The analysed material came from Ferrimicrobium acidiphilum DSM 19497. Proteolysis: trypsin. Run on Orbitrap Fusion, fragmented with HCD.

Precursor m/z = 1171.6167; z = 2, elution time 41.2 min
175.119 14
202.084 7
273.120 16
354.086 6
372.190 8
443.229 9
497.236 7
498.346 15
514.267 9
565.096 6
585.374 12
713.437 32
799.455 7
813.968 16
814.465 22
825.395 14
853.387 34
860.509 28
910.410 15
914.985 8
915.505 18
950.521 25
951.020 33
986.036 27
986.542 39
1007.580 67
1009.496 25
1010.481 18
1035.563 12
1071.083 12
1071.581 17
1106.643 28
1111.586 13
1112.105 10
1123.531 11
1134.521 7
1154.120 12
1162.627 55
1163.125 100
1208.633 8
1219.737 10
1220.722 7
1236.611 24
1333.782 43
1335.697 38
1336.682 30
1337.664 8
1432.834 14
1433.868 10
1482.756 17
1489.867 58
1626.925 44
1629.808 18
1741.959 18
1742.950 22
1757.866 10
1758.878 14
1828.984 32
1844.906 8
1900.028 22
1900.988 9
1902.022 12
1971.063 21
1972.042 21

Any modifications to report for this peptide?
No, nothing to report.

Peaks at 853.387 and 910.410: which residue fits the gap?
The gap is 57.023, which matches glycine (G), residue mass 57.021.

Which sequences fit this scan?
SNAVAASDHGVNLVFFGASPILR (99%)

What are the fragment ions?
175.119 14 y1
202.084 7 b2
273.120 16 b3
354.086 6 unknown
372.190 8 b4
443.229 9 b5
497.236 7 b6-NH3
498.346 15 y4
514.267 9 b6
565.096 6 unknown
585.374 12 y5
713.437 32 y7
799.455 7 unknown
813.968 16 y15(2+)
814.465 22 y15(2+) iso1
825.395 14 a9
853.387 34 b9
860.509 28 y8
910.410 15 b10
914.985 8 y17(2+)
915.505 18 unknown
950.521 25 y18(2+)
951.020 33 y18(2+) iso1
986.036 27 y19(2+)
986.542 39 y19(2+) iso1
1007.580 67 y9
1009.496 25 b11
1010.481 18 unknown
1035.563 12 y20(2+)
1071.083 12 y21(2+)
1071.581 17 y21(2+) iso1
1106.643 28 y10
1111.586 13 unknown
1112.105 10 unknown
1123.531 11 b12
1134.521 7 unknown
1154.120 12 unknown
1162.627 55 p-H2O(2+)
1163.125 100 p-NH3(2+)
1208.633 8 unknown
1219.737 10 y11
1220.722 7 unknown
1236.611 24 b13
1333.782 43 y12
1335.697 38 b14
1336.682 30 unknown
1337.664 8 unknown
1432.834 14 y13
1433.868 10 unknown
1482.756 17 b15
1489.867 58 y14
1626.925 44 y15
1629.808 18 b16
1741.959 18 y16
1742.950 22 y16 iso1
1757.866 10 b18
1758.878 14 b18 iso1
1828.984 32 y17
1844.906 8 b19
1900.028 22 y18
1900.988 9 unknown
1902.022 12 unknown
1971.063 21 y19
1972.042 21 unknown